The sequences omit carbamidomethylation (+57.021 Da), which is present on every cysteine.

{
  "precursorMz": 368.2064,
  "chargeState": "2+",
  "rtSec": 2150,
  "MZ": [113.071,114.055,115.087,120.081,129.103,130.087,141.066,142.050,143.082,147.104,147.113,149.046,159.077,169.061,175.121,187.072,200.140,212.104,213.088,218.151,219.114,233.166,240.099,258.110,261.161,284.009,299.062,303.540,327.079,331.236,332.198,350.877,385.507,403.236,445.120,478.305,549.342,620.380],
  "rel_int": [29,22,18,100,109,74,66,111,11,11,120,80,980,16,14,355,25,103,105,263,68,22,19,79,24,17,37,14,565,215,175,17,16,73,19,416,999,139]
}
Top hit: DAAFLAK
Certainty: likely
Other possibilities: N[Deamidated]AAFLAK, unlikely
Neutral mass: 734.398 Da
Assignments (first sequence): internal AA-CO (115.087); imm F (120.081); y1-H2O (129.103); y1-NH3 (130.087); internal AA (143.082); y1 (147.113); a2 (159.077); b2-H2O (169.061); b2 (187.072); y2-H2O (200.140); y2 (218.151); internal AF (219.114); internal FL-CO (233.166); b3-H2O (240.099); b3 (258.110); internal FL (261.161); y3 (331.236); internal AFL (332.198); internal AAFL (403.236); y4 (478.305); y5 (549.342); y6 (620.380)

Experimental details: The sample originates from Homo sapiens. enzyme=trypsin. Note that fragmentation was by HCD.